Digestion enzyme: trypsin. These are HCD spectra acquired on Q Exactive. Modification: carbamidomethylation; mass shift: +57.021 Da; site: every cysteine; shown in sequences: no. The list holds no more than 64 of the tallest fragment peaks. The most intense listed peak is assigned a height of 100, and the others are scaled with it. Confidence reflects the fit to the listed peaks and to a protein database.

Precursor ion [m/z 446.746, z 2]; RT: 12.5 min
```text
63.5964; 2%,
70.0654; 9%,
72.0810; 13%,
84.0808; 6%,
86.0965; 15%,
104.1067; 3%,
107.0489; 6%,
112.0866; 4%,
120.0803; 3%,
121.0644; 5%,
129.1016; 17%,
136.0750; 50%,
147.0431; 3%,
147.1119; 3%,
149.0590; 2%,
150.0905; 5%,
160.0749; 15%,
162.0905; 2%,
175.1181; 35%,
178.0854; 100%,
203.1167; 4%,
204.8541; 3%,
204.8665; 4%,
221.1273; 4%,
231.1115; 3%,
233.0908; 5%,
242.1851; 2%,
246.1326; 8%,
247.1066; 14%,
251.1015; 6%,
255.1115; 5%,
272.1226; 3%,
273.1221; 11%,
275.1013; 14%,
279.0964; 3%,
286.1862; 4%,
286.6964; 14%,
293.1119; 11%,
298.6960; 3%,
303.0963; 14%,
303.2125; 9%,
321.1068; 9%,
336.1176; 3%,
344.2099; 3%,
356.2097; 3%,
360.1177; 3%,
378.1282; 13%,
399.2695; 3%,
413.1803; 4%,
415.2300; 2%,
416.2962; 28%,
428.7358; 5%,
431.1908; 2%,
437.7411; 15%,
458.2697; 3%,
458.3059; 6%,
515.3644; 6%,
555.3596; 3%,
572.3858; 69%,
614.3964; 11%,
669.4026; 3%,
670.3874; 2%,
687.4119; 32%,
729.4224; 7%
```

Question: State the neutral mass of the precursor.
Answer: M = (m/z − 1.00728) × 2 = 891.477 Da.

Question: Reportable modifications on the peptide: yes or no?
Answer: Yep: acetylation on the N-terminus.

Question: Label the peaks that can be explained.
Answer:
  178.0854 a1
  572.3858 y5
  136.0750 Imm-Y
  175.1181 y1
  687.4119 y6
  416.2962 y3
  86.0965 Imm-L/I
  437.7411 p-H2O++
  286.6964 y5++
  303.0963 b2-H2O
  72.0810 Imm-V
  378.1282 b3
  293.1119 a2
  321.1068 b2
  303.2125 y2
  515.3644 y4
  84.0808 Imm-K-NH3
  286.1862 y2-NH3
  112.0866 Imm-R-NH3
  344.2099 y6++
  555.3596 y5-NH3
  360.1177 b3-H2O
  272.1226 internal DGV
  399.2695 y3-NH3
  669.4026 y6-H2O
  242.1851 internal IK
  670.3874 y6-NH3

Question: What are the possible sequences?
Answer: (ac)-YDGVIKR
Est. probability: 0.85

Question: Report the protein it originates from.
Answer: Lipoamide acyltransferase component of branched-chain alpha-keto acid dehydrogenase complex, mitochondrial (Dbt, P53395), residues 114 to 120.

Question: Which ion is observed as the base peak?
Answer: m/z: 178.0854 | Ion: a1 | Description: the first residue (Y), charge 1+, minus CO

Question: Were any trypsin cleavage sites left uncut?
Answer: 1 (after K6).